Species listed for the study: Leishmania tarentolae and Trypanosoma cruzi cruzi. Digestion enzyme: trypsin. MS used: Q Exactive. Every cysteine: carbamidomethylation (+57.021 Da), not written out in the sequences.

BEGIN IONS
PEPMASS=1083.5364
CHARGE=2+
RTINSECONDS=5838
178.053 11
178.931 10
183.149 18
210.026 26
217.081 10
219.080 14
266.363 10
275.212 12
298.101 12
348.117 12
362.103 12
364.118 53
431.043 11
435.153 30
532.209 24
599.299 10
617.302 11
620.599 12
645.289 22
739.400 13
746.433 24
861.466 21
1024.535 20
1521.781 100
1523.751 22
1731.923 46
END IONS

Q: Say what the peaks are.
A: [(275.212, "y2"), (746.433, "y6"), (861.466, "y7"), (1024.535, "y8"), (1521.781, "y13"), (1731.923, "y15"), (217.081, "b2"), (364.118, "b3"), (435.153, "b4"), (532.209, "b5"), (645.289, "b6"), (219.080, "int(M(+15.99)A)")]

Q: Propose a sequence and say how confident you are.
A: TDM(+15.99)APLPTEAVYDTEQLKK
Certainty: confident, 99%

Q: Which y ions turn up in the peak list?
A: y2, y6, y7, y8, y13 and y15.